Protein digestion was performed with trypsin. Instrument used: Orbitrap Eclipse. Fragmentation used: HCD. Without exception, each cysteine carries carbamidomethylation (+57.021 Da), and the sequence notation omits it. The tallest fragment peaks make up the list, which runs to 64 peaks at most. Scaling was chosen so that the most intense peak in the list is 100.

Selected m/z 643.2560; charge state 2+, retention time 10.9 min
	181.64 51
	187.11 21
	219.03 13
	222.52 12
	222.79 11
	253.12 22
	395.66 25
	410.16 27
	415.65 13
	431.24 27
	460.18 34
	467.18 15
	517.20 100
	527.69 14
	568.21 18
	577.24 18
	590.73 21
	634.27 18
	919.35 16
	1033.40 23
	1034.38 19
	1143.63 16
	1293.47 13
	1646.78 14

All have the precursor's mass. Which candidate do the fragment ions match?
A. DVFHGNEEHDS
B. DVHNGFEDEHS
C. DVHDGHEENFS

C, i.e. DVHDGHEENFS.

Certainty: confident, 99%
Interpreted peaks: 187.11 (a2) | 253.12 (y2) | 395.66 (b7++) | 460.18 (b8++) | 467.18 (b4) | 517.20 (b9++) | 590.73 (b10++) | 919.35 (b8) | 1033.40 (b9)